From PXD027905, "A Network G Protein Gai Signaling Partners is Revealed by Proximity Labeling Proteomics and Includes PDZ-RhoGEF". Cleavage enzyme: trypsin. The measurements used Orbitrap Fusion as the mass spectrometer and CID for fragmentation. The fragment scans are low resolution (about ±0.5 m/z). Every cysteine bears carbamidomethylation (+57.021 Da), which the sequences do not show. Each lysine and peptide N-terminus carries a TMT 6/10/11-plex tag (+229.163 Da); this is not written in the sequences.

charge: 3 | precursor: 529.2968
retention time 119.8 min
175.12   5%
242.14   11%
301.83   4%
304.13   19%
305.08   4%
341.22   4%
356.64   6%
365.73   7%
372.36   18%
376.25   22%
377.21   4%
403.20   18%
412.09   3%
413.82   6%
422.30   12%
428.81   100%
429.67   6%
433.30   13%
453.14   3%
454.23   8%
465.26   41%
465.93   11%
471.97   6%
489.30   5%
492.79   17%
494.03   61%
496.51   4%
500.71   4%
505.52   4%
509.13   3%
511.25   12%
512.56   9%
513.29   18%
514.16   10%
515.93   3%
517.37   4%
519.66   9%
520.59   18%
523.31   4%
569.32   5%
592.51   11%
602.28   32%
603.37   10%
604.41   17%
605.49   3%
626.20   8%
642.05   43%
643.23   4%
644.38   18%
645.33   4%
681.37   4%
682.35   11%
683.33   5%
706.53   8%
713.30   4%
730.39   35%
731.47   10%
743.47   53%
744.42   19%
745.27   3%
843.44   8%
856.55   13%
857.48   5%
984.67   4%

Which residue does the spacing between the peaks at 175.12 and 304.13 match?
That is a gap of 129.01, so it matches glutamate (E) (residue mass 129.04).

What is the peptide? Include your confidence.
1. GDLEVLQAQVER [very strong, 99%]

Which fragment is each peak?
428.81 b6++
743.47 b5
642.05 b10++
730.39 y6
602.28 y5
744.42 b5 13C
304.13 y2
644.38 b4
513.29 y4-H2O
372.36 b5++
403.20 y3
492.79 b7++
856.55 b6
422.30 y7++
592.51 b9++
603.37 y5 13C
731.47 y6 13C
843.44 y7
706.53 b11++
365.73 y6++
471.97 y8++
175.12 y1
857.48 b6 13C
301.83 y5++
645.33 b4 13C
984.67 b7

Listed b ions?
b4, b5, b6, b7, b9, b10 and b11.

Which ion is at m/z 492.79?
m/z 492.79 is assigned as b7++, that is, the first 7 residues (GDLEVLQ), charge 2+.

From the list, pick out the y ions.
y1, y2, y3, y5, y6, y7 and y8.

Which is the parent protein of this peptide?
Transient receptor potential cation channel subfamily M member 4 (TRPM4, Q8TD43), residues 342 to 353.